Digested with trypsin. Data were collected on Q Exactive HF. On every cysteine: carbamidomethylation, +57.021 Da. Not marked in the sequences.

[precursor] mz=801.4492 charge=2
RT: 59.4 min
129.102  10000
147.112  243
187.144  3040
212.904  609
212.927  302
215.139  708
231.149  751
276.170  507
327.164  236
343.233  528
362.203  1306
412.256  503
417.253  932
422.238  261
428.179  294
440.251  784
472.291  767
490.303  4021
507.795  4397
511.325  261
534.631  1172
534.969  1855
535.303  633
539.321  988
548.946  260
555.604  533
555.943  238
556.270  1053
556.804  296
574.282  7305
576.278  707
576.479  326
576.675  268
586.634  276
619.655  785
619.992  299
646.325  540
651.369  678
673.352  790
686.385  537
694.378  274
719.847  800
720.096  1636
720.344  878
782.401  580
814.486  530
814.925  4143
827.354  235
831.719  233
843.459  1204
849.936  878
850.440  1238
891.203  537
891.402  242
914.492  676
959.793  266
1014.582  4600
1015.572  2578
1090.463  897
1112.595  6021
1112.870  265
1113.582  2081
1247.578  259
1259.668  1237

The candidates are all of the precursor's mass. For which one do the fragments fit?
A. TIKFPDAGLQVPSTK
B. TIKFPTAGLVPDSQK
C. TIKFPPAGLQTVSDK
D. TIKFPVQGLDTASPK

B, sequence TIKFPTAGLVPDSQK.

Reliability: firm
Ion assignments:
m/z 147.112: y1 +K
m/z 362.203: y3 +SQ
m/z 574.282: y5 +PD
m/z 673.352: y6 +V
m/z 843.459: y8 +GL
m/z 914.492: y9 +A
m/z 1112.595: y11 +PT
m/z 556.804: y11^2
m/z 1259.668: y12 +F
m/z 694.378: y13^2 +K
m/z 215.139: b2 +TI
m/z 343.233: b3 +K
m/z 490.303: b4 +F
m/z 129.102: y1-H2O
m/z 556.270: y5-H2O
m/z 472.291: b4-H2O
m/z 187.144: a2
m/z 327.164: internal PTAG
m/z 428.179: internal PDSQ
m/z 440.251: internal PTAGL
m/z 539.321: internal PTAGLV